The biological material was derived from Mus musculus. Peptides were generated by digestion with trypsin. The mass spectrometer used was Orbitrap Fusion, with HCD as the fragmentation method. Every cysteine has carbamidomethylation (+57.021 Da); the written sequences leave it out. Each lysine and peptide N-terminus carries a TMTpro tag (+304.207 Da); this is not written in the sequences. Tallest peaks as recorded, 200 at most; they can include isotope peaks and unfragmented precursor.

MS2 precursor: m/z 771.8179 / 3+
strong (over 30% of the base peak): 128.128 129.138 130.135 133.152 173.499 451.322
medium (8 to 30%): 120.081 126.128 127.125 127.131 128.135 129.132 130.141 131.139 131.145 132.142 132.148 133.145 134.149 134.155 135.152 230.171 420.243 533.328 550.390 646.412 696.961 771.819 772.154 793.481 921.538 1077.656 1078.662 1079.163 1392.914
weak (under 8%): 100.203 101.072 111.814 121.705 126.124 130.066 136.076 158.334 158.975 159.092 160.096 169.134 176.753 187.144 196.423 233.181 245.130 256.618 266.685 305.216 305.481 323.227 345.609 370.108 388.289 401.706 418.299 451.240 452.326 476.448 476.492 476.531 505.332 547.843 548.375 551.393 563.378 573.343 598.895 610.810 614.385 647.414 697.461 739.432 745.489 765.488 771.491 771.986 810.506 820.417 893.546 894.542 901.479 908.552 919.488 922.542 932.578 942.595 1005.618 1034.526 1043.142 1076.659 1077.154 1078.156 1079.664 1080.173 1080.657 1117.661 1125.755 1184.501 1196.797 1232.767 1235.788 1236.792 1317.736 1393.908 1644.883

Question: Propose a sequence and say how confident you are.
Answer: {"DLLFQPVAELKK": "99%"}

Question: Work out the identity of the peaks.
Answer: 451.322 = y1 | 1125.755 = y4 | 563.378 = y4 2+ | 1196.797 = y5 | 598.895 = y5 2+ | 1392.914 = y7 | 696.961 = y7 2+ | 420.243 = b1 | 533.328 = b2 | 646.412 = b3 | 793.481 = b4 | 921.538 = b5 | 1117.661 = b7 | 1317.736 = b9 | 505.332 = a2 | 765.488 = a4 | 893.546 = a5 | 771.819 = p 3+ | 942.595 = int. PVAELK | 101.072 = Q immonium | 120.081 = F immonium | 305.216 = intact tag | 126.124 = reporter | 126.128 = reporter | 127.125 = reporter | 127.131 = reporter | 128.128 = reporter | 128.135 = reporter | 129.132 = reporter | 129.138 = reporter | 130.135 = reporter | 130.141 = reporter | 131.139 = reporter | 131.145 = reporter | 132.142 = reporter | 132.148 = reporter | 133.145 = reporter | 133.152 = reporter | 134.149 = reporter | 134.155 = reporter | 135.152 = reporter | 452.326 = y1 isotope | 647.414 = b3 isotope | 697.461 = y7 2+ isotope | 772.154 = p 3+ isotope | 894.542 = a5 isotope | 922.542 = b5 isotope | 1393.908 = y7 isotope

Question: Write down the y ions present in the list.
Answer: y1, y4, y5 and y7.

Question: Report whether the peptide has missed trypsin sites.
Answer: 1 in total, after K11.